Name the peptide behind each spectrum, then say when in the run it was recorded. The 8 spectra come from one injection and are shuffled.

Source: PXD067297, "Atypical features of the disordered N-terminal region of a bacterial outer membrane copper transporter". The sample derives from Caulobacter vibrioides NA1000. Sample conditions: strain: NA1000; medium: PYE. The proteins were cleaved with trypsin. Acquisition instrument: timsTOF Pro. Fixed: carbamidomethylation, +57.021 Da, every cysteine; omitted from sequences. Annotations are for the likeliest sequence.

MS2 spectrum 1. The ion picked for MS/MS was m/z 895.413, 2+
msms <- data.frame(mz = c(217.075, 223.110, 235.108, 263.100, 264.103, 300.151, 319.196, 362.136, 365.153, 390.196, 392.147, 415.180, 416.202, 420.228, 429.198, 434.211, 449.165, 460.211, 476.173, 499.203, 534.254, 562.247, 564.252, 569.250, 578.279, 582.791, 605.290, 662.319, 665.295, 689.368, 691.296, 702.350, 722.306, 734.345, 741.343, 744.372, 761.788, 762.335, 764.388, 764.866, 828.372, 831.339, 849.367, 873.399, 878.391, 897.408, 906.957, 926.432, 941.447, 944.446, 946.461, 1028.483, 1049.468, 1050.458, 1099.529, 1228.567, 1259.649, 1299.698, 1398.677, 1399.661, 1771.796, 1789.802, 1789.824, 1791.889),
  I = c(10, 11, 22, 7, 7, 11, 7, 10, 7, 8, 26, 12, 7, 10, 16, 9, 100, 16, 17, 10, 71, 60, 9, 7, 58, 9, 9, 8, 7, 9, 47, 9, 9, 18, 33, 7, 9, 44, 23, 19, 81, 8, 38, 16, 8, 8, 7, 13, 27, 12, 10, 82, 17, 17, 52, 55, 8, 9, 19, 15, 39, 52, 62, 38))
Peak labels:
a2: 235.108
b2: 263.100
y3: 319.196
b3: 392.147
int. EGLE: 429.198
b4: 449.165
a5: 534.254
b5: 562.247
y6: 578.279
y13-H2O++: 662.319
b6: 691.296
y7: 741.343
b7: 762.335
y8: 828.372
b8-H2O: 831.339
b8: 849.367
y9: 941.447
b9-H2O: 944.446
y10: 1028.483
b10: 1049.468
y11: 1099.529
y12: 1228.567
y14: 1398.677
precursor: 1789.802
Candidate sequences:
1) DFEGLEASLSYGDSTAK: 99%
Eluted at 41.7 min

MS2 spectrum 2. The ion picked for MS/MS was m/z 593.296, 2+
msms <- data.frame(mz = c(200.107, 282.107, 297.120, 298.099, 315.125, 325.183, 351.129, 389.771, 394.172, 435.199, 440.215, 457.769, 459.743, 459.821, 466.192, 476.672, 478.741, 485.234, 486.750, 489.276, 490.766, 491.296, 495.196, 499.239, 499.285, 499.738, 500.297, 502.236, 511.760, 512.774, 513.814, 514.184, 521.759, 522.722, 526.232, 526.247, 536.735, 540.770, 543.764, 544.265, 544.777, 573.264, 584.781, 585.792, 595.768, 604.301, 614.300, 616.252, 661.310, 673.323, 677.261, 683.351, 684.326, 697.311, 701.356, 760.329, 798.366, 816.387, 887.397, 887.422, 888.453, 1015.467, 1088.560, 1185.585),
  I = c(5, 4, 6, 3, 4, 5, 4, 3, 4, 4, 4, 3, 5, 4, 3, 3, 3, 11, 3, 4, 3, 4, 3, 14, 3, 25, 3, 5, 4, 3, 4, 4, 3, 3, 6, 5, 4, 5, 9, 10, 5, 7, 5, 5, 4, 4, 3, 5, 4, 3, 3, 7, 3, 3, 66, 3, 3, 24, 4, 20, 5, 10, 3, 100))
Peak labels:
b5: 485.234
y4: 489.276
y9-H2O++: 499.239
y9-NH3++: 499.738
y10++: 543.764
y10++ iso1: 544.265
precursor-NH3++: 584.781
y5: 604.301
y6-H2O: 683.351
y6-NH3: 684.326
b7: 697.311
y6: 701.356
y7-H2O: 798.366
y7: 816.387
y8: 887.422
y9: 1015.467
precursor: 1185.585
Candidate sequences:
1) VAQADPDADRK: 99%
Eluted at 8.6 min

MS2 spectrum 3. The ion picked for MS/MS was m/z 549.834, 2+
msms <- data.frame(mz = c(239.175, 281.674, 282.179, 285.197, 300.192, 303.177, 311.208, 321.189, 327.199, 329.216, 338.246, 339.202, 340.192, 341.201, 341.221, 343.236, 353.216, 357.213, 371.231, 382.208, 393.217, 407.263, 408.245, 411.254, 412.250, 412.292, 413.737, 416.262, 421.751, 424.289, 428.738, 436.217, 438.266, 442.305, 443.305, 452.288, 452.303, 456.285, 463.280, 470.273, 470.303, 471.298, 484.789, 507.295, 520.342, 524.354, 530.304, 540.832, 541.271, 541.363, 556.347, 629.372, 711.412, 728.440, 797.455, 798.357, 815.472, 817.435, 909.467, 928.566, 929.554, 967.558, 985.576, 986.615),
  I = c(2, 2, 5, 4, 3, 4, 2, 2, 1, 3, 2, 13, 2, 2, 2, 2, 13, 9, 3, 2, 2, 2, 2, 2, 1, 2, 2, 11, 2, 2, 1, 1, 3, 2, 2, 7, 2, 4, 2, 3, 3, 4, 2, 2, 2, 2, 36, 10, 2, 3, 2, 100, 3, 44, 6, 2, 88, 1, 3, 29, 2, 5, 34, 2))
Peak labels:
int. LSV-H2O: 282.179
int. LSV: 300.192
y3: 303.177
a4: 343.236
b4-H2O: 353.216
int. GLSV: 357.213
b4: 371.231
y8++: 408.245
y4: 416.262
a5: 442.305
b5-H2O: 452.288
b5: 470.303
y5: 530.304
precursor-H2O++: 540.832
y6: 629.372
y7-NH3: 711.412
y7: 728.440
y8-H2O: 797.455
y8: 815.472
y9: 928.566
y10-H2O: 967.558
y10: 985.576
Candidate sequences:
1) IGLSVVNLAGR: 99%
Eluted at 40.3 min

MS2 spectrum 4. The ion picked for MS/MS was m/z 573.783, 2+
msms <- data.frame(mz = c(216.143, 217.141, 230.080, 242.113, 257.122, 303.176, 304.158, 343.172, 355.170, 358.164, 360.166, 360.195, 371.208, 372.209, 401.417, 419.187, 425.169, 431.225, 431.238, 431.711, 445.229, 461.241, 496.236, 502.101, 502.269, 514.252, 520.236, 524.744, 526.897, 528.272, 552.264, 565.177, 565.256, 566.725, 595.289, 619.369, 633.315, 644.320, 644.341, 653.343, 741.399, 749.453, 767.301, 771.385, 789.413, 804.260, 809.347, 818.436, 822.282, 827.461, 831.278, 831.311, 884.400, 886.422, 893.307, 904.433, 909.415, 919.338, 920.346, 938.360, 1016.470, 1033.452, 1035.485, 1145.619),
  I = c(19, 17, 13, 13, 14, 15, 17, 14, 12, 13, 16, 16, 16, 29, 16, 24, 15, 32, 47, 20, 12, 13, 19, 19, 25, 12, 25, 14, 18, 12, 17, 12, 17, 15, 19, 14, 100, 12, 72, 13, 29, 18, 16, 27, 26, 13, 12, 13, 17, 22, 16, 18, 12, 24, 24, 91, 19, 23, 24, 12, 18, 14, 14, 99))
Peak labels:
y2: 304.158
b3: 358.164
y3: 419.187
b5-H2O: 496.236
b5: 514.252
y4: 520.236
y5: 633.315
y7-H2O: 771.385
y7: 789.413
y8-H2O: 886.422
y8: 904.433
y9-NH3: 1016.470
Candidate sequences:
1) IEDGVLTDER: 99%
Eluted at 23.1 min

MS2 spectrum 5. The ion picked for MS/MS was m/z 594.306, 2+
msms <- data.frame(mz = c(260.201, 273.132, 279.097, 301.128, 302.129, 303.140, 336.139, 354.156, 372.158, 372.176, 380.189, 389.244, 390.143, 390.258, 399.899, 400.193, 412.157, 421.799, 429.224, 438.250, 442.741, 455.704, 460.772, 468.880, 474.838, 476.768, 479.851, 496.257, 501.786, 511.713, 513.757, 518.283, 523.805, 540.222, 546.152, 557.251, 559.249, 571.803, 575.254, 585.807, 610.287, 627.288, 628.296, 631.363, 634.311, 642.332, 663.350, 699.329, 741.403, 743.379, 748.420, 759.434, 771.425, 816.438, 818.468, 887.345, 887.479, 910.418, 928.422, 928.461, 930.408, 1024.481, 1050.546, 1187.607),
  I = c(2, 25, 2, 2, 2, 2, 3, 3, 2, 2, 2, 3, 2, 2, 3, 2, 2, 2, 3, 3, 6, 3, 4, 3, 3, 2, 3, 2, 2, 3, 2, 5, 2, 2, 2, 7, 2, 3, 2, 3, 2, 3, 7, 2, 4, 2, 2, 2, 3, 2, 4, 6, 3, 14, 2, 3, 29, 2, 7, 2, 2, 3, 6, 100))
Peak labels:
y2: 260.201
a2: 273.132
b2: 301.128
b3-H2O: 354.156
int. IEE: 372.176
y3: 389.244
b7++: 400.193
b8-H2O++: 455.704
y4: 518.283
b5-NH3: 540.222
b5: 557.251
y5: 631.363
y6-H2O: 741.403
y6: 759.434
y7: 816.438
y8: 887.479
b8-H2O: 910.418
b8: 928.422
b9-NH3: 1024.481
y9: 1050.546
precursor: 1187.607
Candidate sequences:
1) HYAGQIEELK: 99%
Eluted at 19.4 min

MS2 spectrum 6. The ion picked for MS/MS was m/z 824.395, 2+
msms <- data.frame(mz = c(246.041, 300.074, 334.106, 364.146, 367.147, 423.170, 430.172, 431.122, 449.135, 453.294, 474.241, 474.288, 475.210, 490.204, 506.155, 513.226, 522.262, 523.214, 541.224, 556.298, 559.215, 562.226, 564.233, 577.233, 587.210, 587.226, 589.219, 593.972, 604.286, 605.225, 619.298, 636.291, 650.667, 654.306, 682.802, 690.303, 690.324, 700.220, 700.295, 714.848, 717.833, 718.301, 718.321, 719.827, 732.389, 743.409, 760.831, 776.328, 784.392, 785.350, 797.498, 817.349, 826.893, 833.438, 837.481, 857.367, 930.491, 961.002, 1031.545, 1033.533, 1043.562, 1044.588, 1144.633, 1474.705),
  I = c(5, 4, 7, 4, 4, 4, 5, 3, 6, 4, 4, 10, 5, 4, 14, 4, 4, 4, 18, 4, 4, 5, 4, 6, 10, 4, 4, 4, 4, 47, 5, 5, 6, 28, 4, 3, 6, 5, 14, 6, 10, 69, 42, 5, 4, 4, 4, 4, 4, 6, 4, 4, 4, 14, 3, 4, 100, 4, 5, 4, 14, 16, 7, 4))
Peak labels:
b3: 334.106
b4-H2O: 431.122
b4: 449.135
y4: 474.288
b5: 506.155
b6-CH4SO: 541.224
b6-H2O: 587.210
b6: 605.225
b7-CH4SO: 654.306
b7-H2O: 700.295
b7: 718.301
y7: 833.438
y8: 930.491
y9: 1043.562
Candidate sequences:
1) DM[+15.9949]ADGVIPPDFVIDK: 90%
Eluted at 45.3 min

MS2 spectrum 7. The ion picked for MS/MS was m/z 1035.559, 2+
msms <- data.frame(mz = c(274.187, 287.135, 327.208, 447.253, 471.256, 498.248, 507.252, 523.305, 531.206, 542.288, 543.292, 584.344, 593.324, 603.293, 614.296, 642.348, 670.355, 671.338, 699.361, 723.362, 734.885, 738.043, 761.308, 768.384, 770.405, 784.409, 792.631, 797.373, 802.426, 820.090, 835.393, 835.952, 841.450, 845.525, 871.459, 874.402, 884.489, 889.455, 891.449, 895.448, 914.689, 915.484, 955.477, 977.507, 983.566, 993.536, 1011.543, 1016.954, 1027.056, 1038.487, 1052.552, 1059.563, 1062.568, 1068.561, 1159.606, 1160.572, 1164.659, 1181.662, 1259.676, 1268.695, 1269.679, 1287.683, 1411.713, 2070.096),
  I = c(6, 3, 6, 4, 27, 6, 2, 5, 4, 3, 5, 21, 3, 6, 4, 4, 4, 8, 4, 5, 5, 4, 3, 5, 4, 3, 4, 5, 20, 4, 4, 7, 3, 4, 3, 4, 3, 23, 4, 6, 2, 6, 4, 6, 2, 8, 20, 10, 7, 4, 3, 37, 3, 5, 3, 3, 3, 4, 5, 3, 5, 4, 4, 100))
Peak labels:
y2: 274.187
int. TNA: 287.135
b5: 471.256
b6: 584.344
y13-H2O++: 699.361
y14-H2O++: 734.885
b8: 784.409
y7: 802.426
y16++: 835.952
y17++: 871.459
y8: 889.455
b9-NH3: 895.448
b10-H2O: 993.536
b10: 1011.543
precursor-NH3++: 1027.056
y10: 1059.563
b11: 1068.561
b12: 1181.662
b13: 1268.695
y12-NH3: 1269.679
precursor: 2070.096
Candidate sequences:
1) LTNAALAEQVGLSPSACLVR: 99%
Eluted at 42.4 min

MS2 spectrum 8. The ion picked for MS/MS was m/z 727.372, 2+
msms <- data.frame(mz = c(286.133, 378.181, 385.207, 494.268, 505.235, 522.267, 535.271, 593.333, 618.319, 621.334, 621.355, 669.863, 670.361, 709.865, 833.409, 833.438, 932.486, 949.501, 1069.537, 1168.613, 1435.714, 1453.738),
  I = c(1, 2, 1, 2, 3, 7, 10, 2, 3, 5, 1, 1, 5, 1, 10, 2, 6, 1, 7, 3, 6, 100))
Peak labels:
b4: 385.207
a5: 494.268
y4: 505.235
b5: 522.267
y9++: 535.271
y5: 618.319
b6: 621.334
y12++: 669.863
y7: 833.409
y8: 932.486
b9: 949.501
y9: 1069.537
y10: 1168.613
precursor: 1453.738
Candidate sequences:
1) DGLVHVSQISNER: 99%
Eluted at 25.2 min